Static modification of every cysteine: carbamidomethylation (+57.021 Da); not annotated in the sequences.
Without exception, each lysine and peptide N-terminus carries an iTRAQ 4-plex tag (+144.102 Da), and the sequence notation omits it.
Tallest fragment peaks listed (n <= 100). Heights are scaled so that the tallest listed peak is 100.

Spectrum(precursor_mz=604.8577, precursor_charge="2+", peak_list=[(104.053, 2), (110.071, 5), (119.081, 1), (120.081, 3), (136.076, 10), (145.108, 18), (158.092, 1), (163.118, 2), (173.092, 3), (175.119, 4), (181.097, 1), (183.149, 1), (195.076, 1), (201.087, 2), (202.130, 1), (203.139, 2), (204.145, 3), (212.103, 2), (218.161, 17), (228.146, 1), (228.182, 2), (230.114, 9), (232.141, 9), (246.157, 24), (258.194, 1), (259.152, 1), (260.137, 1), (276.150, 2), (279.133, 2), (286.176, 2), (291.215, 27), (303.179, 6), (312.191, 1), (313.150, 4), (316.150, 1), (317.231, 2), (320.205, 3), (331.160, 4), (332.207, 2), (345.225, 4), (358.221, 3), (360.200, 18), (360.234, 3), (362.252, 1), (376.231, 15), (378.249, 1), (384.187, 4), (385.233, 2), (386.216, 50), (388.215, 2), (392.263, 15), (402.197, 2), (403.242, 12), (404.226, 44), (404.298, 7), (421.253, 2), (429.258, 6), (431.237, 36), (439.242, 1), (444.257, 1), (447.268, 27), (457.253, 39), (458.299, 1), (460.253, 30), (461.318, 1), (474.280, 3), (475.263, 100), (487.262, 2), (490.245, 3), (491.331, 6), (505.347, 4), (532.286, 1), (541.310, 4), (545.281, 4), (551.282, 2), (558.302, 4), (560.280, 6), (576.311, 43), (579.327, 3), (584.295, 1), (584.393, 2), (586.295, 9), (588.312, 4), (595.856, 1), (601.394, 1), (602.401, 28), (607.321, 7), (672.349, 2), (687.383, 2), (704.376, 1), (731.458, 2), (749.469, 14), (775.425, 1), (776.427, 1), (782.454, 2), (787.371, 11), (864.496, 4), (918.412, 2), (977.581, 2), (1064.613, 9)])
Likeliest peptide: SIDFPLTK (99%)
Modifications: only the fixed ones
Theoretical neutral mass: 1207.7056 Da
Error: -3.9 ppm
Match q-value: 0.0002
Organism: Mus musculus
Measured neutral mass: 1207.701 Da
Order taken from the database: none
Identified fragments: imm. F (120.081), whole tag (145.108), a1 (204.145), b1 (232.141), y1 (291.215), a2 (317.231), b2 (345.225), y2 (392.263), b3 (460.253), y3 (505.347), a4 (579.327), y4-18 (584.393), precursor-18^2 (595.856), y4 (602.401), b4 (607.321), b5 (704.376), y5-18 (731.458), y5 (749.469), y6 (864.496), y7 (977.581)

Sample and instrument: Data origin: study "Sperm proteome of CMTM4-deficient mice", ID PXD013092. The sample was obtained from Mus musculus. Enzyme used for proteolysis: trypsin. Note that the instrument was Q Exactive.